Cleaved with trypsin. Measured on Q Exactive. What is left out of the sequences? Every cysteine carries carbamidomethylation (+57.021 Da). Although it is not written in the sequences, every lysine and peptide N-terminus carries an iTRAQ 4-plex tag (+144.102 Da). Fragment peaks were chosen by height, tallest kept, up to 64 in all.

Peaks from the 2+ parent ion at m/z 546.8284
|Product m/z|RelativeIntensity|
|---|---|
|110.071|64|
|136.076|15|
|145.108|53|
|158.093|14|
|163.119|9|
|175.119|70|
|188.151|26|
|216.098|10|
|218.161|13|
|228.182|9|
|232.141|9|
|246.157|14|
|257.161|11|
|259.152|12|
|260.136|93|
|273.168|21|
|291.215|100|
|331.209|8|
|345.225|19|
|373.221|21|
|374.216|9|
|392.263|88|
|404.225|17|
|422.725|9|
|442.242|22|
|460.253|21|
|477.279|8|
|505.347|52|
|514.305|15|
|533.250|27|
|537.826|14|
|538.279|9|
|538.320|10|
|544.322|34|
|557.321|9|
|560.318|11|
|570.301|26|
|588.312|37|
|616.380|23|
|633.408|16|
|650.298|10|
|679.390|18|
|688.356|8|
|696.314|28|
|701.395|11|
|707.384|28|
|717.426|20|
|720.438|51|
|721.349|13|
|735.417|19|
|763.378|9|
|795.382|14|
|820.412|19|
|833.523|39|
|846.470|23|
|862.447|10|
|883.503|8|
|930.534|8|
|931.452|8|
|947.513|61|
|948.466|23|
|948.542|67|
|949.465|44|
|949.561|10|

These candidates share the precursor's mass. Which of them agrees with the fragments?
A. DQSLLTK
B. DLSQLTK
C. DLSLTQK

Answer: B

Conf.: strong, 95%
Runners-up: DISQLTK (very weak, 5%)
Marked peaks, taking the likeliest candidate:
y1+ 291.215
y2+ 392.263
y3+ 505.347
y4+ 633.408
y5+ 720.438
y6+ 833.523
b1+ 260.136
b2+ 373.221
b3+ 460.253
b4+ 588.312
b5+ 701.395
y4-NH3+ 616.380
b3-H2O+ 442.242
b4-H2O+ 570.301
a1+ 232.141
a2+ 345.225
a4+ 560.318
prec-H2O++ 537.826
prec-NH3++ 538.320
internal-SQ 216.098
cleaved tag 145.108